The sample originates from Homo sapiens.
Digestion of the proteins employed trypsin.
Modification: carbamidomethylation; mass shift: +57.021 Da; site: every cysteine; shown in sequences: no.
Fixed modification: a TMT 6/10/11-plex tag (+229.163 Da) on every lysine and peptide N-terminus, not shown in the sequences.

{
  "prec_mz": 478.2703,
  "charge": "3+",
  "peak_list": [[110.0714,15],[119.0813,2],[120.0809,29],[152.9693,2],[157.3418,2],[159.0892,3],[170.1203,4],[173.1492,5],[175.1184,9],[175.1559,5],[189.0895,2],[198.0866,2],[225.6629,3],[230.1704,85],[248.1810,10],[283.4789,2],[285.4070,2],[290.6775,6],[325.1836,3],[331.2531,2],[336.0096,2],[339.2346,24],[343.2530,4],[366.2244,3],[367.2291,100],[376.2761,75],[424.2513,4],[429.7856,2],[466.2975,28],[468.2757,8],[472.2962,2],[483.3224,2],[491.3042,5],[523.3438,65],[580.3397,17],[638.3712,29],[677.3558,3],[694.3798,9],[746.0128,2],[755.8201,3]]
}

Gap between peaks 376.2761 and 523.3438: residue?
Spacing 147.0677 -> phenylalanine (F), residue mass 147.0684.

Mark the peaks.
- b1, 367.2291
- intact tag, 230.1704
- y1, 376.2761
- y2, 523.3438
- imm(F), 120.0809
- y3, 638.3712
- b2, 466.2975
- a1, 339.2346
- b3, 580.3397
- imm(H), 110.0714
- b4, 694.3798
- b3++, 290.6775
- b4-NH3, 677.3558

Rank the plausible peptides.
HVNNTDFK
ID confidence: 99%

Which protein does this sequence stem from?
Casein kinase II subunit alpha (CSNK2A1, P68400), residues 115 to 122; the same sequence is also encoded elsewhere (other genes: 1).

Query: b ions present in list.
b1, b2, b3 and b4.

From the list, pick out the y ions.
y1, y2 and y3.

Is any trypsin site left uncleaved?
No.